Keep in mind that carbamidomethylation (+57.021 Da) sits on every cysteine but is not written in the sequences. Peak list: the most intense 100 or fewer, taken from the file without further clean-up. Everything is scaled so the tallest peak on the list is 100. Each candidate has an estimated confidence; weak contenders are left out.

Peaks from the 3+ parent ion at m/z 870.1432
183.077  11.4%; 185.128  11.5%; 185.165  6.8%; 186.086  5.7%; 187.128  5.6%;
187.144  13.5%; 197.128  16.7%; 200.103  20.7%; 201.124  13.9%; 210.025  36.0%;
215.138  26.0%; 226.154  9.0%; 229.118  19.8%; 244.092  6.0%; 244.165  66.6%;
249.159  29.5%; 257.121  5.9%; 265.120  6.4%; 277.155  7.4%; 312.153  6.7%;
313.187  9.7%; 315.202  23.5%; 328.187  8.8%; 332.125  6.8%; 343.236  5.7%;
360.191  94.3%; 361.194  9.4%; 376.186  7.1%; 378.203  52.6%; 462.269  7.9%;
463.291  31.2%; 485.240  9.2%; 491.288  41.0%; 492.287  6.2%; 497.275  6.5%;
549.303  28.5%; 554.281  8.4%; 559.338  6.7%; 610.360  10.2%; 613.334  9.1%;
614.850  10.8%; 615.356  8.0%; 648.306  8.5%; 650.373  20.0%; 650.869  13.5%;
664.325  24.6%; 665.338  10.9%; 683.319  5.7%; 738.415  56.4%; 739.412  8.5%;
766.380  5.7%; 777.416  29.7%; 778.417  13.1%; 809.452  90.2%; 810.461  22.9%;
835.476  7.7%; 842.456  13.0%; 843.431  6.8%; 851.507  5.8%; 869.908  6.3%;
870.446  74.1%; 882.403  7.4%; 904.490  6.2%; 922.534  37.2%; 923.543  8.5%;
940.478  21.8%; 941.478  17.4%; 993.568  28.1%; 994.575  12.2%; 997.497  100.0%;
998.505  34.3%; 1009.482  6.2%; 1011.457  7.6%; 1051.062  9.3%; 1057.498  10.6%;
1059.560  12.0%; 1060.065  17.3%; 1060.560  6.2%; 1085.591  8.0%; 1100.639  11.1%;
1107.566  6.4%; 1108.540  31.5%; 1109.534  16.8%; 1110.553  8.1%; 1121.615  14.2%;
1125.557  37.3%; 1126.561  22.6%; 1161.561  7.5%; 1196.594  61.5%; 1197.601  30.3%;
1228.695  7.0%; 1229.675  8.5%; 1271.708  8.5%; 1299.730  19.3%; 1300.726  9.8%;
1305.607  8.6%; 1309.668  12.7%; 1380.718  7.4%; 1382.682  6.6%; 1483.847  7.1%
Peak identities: 244.165 [y2 +PK], 315.202 [y3 +A], 462.269 [y4 +F], 549.303 [y5 +S], 664.325 [y6 +D], 777.416 [y7 +I], 940.478 [y8 +Y], 997.497 [y9 +G], 1125.557 [y10 +Q], 1196.594 [y11 +A], 1309.668 [y12 +L], 1380.718 [y13 +A], 1059.560 [y20²⁺], 215.138 [b2 +LT], 378.203 [b3 +Y], 491.288 [b4 +I], 1100.639 [b10], 1228.695 [b11 +Q], 614.850 [b11²⁺], 1299.730 [b12 +A], 650.373 [b12²⁺], 1483.847 [b14 +LA], 226.154 [y2-H2O], 1108.540 [y10-NH3], 554.281 [y10-H2O²⁺], 1051.062 [y20-NH3²⁺], 197.128 [b2-H2O], 360.191 [b3-H2O], 187.144 [a2], 463.291 [a4], 185.128 [int. AL], 186.086 [int. QG], 200.103 [int. QA], 201.124 [int. DL-CO], 229.118 [int. DL], 249.159 [int. YI-CO], 265.120 [int. TY], 277.155 [int. YI], 313.187 [int. LQA], 497.275 [int. PVKGD], 610.360 [int. PVKGDL], 361.194 [b3-H2O 13C], 492.287 [b4 13C], 615.356 [b11²⁺ 13C], 650.869 [b12²⁺ 13C], 778.417 [y7 13C], 941.478 [y8 13C], 998.505 [y9 13C], 1060.065 [y20²⁺ 13C], 1060.560 [y20²⁺ 13C2], 1109.534 [y10-NH3 13C], 1126.561 [y10 13C], 1197.601 [y11 13C], 1300.726 [b12 13C]
Call: LTYIPVKGDLQALAQGYIDSFAPK (99%)
PTMs: none
Theoretical neutral mass: 2607.3948 Da
Precursor mass error: +5.0 ppm
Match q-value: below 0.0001
Protein: Delta(24)-sterol reductase (DIM, Q39085)
Protein positions: 238-261
Species: Arabidopsis thaliana
Residues the ladder does not order: L1-T2, P5-L10, P23-K24

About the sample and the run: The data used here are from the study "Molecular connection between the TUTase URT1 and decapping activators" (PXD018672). The sample is from Arabidopsis thaliana. The digest was prepared with trypsin.